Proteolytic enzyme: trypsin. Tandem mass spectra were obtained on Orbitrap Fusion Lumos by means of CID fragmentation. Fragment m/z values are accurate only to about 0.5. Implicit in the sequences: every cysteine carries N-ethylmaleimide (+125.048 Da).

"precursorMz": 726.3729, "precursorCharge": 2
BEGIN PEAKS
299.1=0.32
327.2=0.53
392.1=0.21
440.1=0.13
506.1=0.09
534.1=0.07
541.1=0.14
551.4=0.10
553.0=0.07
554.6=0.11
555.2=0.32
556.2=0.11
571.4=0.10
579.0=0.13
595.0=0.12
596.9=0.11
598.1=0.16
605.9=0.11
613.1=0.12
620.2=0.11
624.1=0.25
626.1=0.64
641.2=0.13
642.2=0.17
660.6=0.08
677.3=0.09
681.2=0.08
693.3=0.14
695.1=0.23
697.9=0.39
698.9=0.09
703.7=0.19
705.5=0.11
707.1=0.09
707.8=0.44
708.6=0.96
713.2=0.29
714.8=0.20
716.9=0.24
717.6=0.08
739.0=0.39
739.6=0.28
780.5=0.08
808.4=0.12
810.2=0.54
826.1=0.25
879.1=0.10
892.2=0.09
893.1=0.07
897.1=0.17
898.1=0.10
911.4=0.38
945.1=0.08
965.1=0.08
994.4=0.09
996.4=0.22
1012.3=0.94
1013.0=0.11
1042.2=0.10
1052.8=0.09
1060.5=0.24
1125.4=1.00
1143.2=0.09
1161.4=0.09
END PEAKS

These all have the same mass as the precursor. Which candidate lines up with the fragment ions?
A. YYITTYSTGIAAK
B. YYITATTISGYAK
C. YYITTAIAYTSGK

Answer: C
b and y ions matched: 9 for A, 8 for B and 17 for C.

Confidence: 99%
Peak annotations:
299.1	a2
327.2	b2
392.1	y4
440.1	b3
541.1	b4
555.2	y5
556.2	y5 iso1
624.1	b5-H2O
626.1	y6
642.2	b5
695.1	b6-H2O
713.2	b6
739.0	y7
810.2	y8
826.1	b7
897.1	b8
898.1	b8 iso1
911.4	y9
994.4	y10-H2O
1012.3	y10
1060.5	b9
1125.4	y11
1161.4	b10